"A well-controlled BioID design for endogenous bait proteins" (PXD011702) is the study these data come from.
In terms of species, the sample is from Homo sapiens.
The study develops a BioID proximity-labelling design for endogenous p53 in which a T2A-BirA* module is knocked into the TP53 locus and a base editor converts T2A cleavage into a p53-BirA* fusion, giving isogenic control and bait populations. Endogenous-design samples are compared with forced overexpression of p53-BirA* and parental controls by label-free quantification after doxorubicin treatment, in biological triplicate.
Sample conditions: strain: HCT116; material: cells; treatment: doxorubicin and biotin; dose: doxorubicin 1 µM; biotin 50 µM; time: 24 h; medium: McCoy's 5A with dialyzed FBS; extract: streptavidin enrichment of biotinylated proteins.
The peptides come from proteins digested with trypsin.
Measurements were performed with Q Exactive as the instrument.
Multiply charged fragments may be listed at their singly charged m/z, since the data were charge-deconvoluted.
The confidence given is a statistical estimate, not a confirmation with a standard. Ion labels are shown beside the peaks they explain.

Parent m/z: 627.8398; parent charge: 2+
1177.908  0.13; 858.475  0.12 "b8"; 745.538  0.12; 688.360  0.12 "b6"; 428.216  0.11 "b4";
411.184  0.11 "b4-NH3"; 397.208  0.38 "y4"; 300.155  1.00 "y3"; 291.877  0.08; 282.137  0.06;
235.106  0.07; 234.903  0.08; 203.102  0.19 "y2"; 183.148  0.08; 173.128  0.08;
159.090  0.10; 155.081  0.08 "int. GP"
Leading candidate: QEGIIFIGPPPS, probability 90%
PTMs: none
Formula: C59H91N13O17
Intensity explained: 73%
Bond coverage: 5 of 11
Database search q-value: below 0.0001
Termini: one end was not made by the enzyme
Stretches of unproven order: Q1-I4, I5-F6, I7-G8, P11-S12